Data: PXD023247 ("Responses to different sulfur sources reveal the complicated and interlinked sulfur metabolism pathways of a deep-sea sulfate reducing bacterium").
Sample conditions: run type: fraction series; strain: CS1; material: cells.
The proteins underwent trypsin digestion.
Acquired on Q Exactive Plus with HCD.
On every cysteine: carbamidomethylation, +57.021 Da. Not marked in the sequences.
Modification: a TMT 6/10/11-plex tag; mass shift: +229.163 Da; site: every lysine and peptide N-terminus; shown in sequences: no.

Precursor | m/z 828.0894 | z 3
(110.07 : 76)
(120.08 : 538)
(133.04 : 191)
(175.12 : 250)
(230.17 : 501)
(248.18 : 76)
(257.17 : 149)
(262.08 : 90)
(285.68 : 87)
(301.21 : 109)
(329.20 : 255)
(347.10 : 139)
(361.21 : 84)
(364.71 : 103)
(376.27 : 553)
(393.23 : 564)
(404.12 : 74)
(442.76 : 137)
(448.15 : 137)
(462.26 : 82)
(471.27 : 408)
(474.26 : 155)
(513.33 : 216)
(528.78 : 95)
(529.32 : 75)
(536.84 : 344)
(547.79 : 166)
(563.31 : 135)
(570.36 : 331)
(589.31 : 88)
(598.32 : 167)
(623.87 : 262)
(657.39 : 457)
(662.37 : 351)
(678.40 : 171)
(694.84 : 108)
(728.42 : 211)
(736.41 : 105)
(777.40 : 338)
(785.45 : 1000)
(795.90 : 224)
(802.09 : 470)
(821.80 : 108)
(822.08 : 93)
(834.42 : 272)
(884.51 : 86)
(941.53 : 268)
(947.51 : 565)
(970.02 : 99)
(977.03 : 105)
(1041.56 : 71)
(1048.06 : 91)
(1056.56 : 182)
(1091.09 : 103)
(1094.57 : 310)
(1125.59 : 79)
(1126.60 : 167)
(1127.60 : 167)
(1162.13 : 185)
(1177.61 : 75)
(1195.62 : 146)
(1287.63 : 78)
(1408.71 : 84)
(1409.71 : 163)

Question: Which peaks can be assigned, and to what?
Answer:
| m/z | ion |
|---|---|
| 376.27 | y1 |
| 513.33 | y2 |
| 257.17 | y2²⁺ |
| 570.36 | y3 |
| 285.68 | y3²⁺ |
| 657.39 | y4 |
| 329.20 | y4²⁺ |
| 728.42 | y5 |
| 364.71 | y5²⁺ |
| 785.45 | y6 |
| 393.23 | y6²⁺ |
| 884.51 | y7 |
| 442.76 | y7²⁺ |
| 941.53 | y8 |
| 471.27 | y8²⁺ |
| 1056.56 | y9 |
| 528.78 | y9²⁺ |
| 1127.60 | y10 |
| 1287.63 | y11 |
| 694.84 | y12²⁺ |
| 361.21 | b1 |
| 462.26 | b2 |
| 563.31 | b3 |
| 662.37 | b4 |
| 777.40 | b5 |
| 834.42 | b6 |
| 947.51 | b7 |
| 1094.57 | b8 |
| 1195.62 | b9 |
| 1177.61 | b9-H2O |
| 822.08 | parent-H2O³⁺ |
| 262.08 | internal TC |
| 347.10 | internal CAD |
| 404.12 | internal CADG |
| 448.15 | internal TCAD |
| 110.07 | imm. H |
| 120.08 | imm. F |
| 133.04 | imm. C(cam) |
| 230.17 | cleaved tag |

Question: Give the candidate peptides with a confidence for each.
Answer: MTTVN[+0.9840]GLFTCADGVGASGHK
Reliability: confident, 99%
Next best: none close

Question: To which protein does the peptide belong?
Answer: Adenylyl-sulfate reductase subunit alpha (DQK91_00230, A0A6P1ZPA3), residues 451 to 470.

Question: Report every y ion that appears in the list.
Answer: y1, y2, y3, y4, y5, y6, y7, y8, y9, y10, y11 and y12.

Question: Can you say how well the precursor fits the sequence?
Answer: Taking 828.0872 as the calculated m/z, the error equals +2.7 ppm.